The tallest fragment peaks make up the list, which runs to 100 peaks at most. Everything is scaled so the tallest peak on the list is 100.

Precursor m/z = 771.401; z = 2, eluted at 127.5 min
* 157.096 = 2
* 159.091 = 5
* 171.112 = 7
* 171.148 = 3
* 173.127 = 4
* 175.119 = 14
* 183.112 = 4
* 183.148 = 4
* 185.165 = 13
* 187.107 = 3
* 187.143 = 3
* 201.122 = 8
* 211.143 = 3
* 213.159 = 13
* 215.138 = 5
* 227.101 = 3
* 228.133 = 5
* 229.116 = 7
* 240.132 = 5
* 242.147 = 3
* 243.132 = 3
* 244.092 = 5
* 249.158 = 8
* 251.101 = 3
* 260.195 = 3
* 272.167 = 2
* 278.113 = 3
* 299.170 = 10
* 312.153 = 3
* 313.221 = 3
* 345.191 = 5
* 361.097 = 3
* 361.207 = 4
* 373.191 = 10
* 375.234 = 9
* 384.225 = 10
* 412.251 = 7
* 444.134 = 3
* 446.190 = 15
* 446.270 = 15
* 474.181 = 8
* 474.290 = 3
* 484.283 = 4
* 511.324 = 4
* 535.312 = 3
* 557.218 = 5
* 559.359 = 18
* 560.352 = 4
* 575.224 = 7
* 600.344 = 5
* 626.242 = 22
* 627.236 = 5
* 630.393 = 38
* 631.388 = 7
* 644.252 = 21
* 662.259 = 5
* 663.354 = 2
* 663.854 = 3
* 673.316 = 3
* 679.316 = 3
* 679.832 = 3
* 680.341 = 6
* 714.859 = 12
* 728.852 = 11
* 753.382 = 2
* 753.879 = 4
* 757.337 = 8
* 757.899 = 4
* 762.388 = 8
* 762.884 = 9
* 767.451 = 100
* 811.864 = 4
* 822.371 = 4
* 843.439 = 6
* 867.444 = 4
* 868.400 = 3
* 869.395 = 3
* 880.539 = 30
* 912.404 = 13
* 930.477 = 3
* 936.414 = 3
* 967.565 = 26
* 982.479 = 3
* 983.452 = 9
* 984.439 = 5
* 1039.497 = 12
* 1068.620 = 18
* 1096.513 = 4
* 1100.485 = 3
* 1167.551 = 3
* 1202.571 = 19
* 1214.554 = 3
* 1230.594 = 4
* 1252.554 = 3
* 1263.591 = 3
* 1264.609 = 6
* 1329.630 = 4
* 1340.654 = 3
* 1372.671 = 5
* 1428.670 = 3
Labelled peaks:
| m/z | ion |
|---|---|
| 260.195 | y2+ |
| 446.270 | y3+ |
| 559.359 | y4+ |
| 630.393 | y5+ |
| 912.404 | b8+ |
| 983.452 | b9+ |
| 1096.513 | b10+ |
| 1264.609 | b11-H2O+ |
| 762.388 | prec-H2O++ |
| 762.884 | prec-NH3++ |
| 159.091 | imm W |
Candidates, best first: {"GYVYEKDGALWLK": "70%"}

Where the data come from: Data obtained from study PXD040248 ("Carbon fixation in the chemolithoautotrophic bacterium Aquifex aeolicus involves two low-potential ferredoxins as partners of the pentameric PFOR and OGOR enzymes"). organism=Aquifex aeolicus. The sample: strain: VF5; material: cells; medium: SME mineral medium with thiosulfate under H2/CO2; time: late exponential phase; extract: total protein extract (5% SDS), S-Trap digestion. The protein sample was treated with trypsin for digestion. MS instrument: Q Exactive | fragmentation: HCD.